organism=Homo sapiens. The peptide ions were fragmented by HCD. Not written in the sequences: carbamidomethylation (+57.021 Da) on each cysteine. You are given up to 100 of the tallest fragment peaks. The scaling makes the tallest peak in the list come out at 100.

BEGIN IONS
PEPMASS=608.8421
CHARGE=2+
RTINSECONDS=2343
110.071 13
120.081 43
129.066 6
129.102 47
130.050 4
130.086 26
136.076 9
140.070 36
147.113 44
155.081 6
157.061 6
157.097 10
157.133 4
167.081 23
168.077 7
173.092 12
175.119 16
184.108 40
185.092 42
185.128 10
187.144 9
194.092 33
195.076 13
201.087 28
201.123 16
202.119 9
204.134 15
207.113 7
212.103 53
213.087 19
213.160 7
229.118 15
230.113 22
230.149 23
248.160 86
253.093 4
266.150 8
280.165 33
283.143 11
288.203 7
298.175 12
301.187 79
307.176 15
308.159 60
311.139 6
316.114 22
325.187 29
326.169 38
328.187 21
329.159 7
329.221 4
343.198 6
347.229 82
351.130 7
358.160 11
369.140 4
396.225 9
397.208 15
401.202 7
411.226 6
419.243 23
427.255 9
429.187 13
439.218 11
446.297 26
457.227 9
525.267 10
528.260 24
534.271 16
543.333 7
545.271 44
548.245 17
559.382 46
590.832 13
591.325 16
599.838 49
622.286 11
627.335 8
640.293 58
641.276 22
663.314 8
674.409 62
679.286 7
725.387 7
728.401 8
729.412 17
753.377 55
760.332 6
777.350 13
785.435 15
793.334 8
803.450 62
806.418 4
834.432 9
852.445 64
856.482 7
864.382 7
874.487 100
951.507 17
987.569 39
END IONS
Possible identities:
1. QTIAEDLVVTK	0.99
Mods: none; Elemental formula: C53H93N13O19; Theoretical neutral mass: 1215.6711 Da; Mass error: -1.2 ppm; Cleavages seen: 9 of 10
Peak annotations: 129.102 -> y1-H2O | 130.086 -> y1-NH3 | 147.113 -> y1 | 157.133 -> int(IA-CO) | 173.092 -> int(AE-CO) | 185.128 -> int(IA) | 201.087 -> int(AE) | 201.123 -> int(VT) | 202.119 -> a2 | 212.103 -> b2-H2O | 213.087 -> b2-NH3 | 213.160 -> int(LV) | 229.118 -> int(DL) | 230.113 -> b2 | 230.149 -> y2-H2O | 248.160 -> y2 | 316.114 -> int(AED) | 325.187 -> b3-H2O | 326.169 -> b3-NH3 | 328.187 -> int(DLV) | 329.221 -> y3-H2O | 343.198 -> b3 | 347.229 -> y3 | 358.160 -> int(EDL) | 396.225 -> b4-H2O | 397.208 -> b4-NH3 | 427.255 -> int(DLVV) | 446.297 -> y4 | 457.227 -> int(EDLV) | 525.267 -> b5-H2O | 559.382 -> y5 | 599.838 -> p-H2O²⁺ | 640.293 -> b6-H2O | 641.276 -> b6-NH3 | 674.409 -> y6 | 753.377 -> b7-H2O | 785.435 -> y7-H2O | 803.450 -> y7 | 852.445 -> b8-H2O | 856.482 -> y8-H2O | 874.487 -> y8 | 951.507 -> b9-H2O | 987.569 -> y9